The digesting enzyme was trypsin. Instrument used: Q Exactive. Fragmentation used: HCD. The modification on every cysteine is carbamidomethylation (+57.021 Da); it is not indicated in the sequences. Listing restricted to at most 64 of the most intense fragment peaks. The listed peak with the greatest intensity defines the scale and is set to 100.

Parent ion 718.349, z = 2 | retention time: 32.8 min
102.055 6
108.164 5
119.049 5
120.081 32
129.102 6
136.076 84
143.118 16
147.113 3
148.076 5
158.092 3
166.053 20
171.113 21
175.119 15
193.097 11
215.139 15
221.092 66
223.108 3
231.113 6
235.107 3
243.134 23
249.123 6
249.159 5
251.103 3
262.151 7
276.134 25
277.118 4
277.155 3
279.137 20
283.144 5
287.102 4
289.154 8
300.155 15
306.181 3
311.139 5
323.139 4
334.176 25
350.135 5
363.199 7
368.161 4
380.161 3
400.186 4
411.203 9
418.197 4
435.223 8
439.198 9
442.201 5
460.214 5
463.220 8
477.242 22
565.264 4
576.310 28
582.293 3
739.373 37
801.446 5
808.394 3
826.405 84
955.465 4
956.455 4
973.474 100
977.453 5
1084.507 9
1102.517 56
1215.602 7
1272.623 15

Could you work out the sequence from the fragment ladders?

The precursor is at m/z 718.349, its charge is 2+, and its neutral mass is 1434.683 Da.

Start at 19.018 (water plus a proton) and follow the y series from the C-terminus:
y1 175.119: +156.101 = R
y2 262.151: +87.032 = S
y3 363.199: +101.048 = T
y4 477.242: +114.043 = N
y5 576.310: +99.068 = V
y6 739.373: +163.063 = Y
y7 826.405: +87.032 = S
y8 973.474: +147.069 = F
y9 1102.517: +129.043 = E
y10 1215.602: +113.085 = L/I
y11 1272.623: +57.021 = G
MH+ exceeds the last y ion by 163.07, corresponding to Y

The b ladder begins at 1.007 (a proton) and is read from the N-terminus:
b2 221.092: +220.085 = tentatively G + Y, order unknown
b3 334.176: +113.084 = L/I
b4 463.220: +129.044 = E

Answer: the peptide is YGLEFSYVNTSR, with calculated mass 1434.678 Da. The mass differences alone cannot distinguish L from I.

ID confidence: 99%
Assigned peaks: 102.055 is E immonium, 120.081 is F immonium, 136.076 is Y immonium, 143.118 is int(GL-CO), 158.092 is y1-NH3, 171.113 is int(GL), 175.119 is y1, 193.097 is a2, 215.139 is int(LE-CO), 221.092 is b2, 223.108 is int(SY-CO), 235.107 is int(FS), 243.134 is int(LE), 249.123 is int(EF-CO), 251.103 is int(SY), 262.151 is y2, 277.118 is int(EF), 300.155 is int(GLE), 306.181 is a3, 334.176 is b3, 363.199 is y3, 435.223 is a4, 460.214 is y4-NH3, 463.220 is b4, 477.242 is y4, 576.310 is y5, 739.373 is y6, 808.394 is y7-H2O, 826.405 is y7, 955.465 is y8-H2O, 956.455 is y8-NH3, 973.474 is y8, 1084.507 is y9-H2O, 1102.517 is y9, 1215.602 is y10, 1272.623 is y11